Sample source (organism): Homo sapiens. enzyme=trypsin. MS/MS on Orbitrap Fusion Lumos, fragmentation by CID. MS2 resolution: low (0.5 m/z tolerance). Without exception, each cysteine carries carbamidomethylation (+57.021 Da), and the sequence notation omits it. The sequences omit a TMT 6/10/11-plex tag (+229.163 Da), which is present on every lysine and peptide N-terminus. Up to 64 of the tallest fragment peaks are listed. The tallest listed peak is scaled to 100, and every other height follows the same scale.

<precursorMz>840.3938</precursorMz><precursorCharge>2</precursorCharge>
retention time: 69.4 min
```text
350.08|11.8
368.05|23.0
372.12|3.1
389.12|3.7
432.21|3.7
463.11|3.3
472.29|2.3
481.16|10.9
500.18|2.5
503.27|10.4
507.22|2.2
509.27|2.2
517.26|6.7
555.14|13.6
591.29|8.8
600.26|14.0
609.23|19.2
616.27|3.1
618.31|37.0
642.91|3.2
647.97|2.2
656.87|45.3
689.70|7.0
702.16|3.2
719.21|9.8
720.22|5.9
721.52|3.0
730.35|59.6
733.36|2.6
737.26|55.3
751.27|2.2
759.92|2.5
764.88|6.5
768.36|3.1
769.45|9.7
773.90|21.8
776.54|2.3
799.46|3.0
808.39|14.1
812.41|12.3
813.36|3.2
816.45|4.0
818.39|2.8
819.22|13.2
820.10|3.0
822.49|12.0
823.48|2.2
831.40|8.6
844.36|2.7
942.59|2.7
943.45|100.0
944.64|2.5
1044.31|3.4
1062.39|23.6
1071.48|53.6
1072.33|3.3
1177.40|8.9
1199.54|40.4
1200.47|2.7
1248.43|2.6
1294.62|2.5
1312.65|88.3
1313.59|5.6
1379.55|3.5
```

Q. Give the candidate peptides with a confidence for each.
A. AMADPEVQQIM[Oxidation]SD [99%]

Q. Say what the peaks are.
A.
mz,ion
350.08,y3-H2O
368.05,y3
432.21,b2
463.11,y4-H2O
481.16,y4
503.27,b3
591.29,y5-H2O
600.26,b4-H2O
609.23,y5
618.31,b4
719.21,y6-H2O
737.26,y6
816.45,a6
818.39,y7-H2O
819.22,y7-NH3
820.10,y7-NH3 M+1
831.40,precursor-H2O²⁺
844.36,b6
943.45,b7
944.64,b7 M+1
1062.39,y9
1071.48,b8
1072.33,b8 M+1
1177.40,y10
1199.54,b9
1200.47,b9 M+1
1248.43,y11
1294.62,b10-H2O
1312.65,b10
1313.59,b10 M+1
1379.55,y12

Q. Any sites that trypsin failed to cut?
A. Zero.